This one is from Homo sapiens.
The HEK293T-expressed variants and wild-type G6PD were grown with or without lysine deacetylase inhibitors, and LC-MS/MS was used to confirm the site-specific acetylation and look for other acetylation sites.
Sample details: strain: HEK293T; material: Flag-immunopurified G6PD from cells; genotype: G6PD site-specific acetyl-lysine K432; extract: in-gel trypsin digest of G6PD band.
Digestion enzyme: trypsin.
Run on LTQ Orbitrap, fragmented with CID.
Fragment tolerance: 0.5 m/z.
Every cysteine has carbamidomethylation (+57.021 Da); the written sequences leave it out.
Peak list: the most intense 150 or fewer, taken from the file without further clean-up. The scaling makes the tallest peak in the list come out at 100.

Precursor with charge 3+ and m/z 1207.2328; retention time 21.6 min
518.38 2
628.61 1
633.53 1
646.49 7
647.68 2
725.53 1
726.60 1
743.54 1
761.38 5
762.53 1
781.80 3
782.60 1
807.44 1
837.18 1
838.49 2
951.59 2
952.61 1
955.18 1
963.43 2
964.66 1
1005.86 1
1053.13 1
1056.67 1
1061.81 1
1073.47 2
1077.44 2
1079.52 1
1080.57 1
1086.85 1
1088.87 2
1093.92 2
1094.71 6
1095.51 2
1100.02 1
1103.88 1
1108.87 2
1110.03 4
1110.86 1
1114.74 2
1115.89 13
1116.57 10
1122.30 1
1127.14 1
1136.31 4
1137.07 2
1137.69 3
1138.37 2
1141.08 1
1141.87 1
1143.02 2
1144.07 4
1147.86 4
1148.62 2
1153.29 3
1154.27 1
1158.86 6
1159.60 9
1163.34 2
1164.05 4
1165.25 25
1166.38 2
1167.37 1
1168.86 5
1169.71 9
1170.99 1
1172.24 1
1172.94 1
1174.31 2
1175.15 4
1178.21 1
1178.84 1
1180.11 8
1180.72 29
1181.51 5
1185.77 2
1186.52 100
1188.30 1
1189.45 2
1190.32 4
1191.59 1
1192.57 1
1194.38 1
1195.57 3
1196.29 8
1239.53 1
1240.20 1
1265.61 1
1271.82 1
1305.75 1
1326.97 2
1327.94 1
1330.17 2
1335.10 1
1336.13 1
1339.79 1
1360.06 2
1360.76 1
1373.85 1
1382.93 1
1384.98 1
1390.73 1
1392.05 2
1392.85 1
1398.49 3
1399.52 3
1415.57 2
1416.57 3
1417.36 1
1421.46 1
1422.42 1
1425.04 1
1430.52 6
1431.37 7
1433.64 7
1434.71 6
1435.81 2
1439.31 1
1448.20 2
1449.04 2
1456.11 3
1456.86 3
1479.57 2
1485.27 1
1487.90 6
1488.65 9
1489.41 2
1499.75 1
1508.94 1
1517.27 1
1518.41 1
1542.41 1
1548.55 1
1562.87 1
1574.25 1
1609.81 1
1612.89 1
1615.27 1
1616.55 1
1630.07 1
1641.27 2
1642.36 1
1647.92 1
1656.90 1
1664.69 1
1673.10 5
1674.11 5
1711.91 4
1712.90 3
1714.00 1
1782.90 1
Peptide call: DVMQNHLLQM[Oxidation]LCLVAM[Oxidation]EKPASTNSDDVRDEK - high, 95%
Modifications: oxidation on M10 and oxidation on M16 | Elemental formula: C148H247N43O54S4 | Error: -0.6 ppm | Bonds covered: 8 of 30 | Protein match: Glucose-6-phosphate 1-dehydrogenase (G6PD, P11413) | Species: Homo sapiens | Observed mass: 3618.677 Da | Stretches of unproven order: D1-H6, L8-V14, A15-K18, P19-T22, N23-D25, V27-D29, E30-K31
Explained peaks: 646.49 y5; 647.68 y5 M+1; 761.38 y6; 762.53 y6 M+1; 838.49 b7; 1077.44 y9; 1115.89 b29+++; 1416.57 y13-NH3; 1433.64 y13; 1434.71 y13 M+1; 1448.20 y25++; 1487.90 b26++; 1711.91 b14; 1712.90 b14 M+1